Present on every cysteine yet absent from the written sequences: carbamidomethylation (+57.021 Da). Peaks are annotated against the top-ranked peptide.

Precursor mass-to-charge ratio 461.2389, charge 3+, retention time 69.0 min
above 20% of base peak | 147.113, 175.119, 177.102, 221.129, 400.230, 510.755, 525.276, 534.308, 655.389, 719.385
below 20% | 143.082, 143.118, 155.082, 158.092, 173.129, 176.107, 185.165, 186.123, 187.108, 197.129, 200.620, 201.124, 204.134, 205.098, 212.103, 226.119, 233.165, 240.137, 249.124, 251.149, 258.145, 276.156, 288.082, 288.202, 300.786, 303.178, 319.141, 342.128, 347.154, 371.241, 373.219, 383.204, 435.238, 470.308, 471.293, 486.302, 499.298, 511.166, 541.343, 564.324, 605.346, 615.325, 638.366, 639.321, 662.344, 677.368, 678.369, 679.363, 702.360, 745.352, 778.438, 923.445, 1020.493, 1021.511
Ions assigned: 147.113 y1 +K, 276.156 y2 +E, 923.445 y7, 1020.493 y8 +P, 510.755 y8 2+, 249.124 b2 +TF, 258.145 y2-H2O, 221.129 a2
Candidate: TFIPNEKFEEK
Estimated confidence: 0.98
Mods: none | Formula: C64H96N14O20 | Calculated monoisotopic mass: 1380.6925 Da | Intensity explained: 18% | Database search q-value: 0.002 | Observed mass: 1380.695 Da

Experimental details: Taxon: Rattus norvegicus. The sample: strain: Sprague-Dawley; material: liver; treatment: none (standard diet alone); dose: 0 mg/kg body weight; medium: standard diet; time: 12 weeks. The digest was prepared with trypsin. Run on Q Exactive, fragmented with HCD.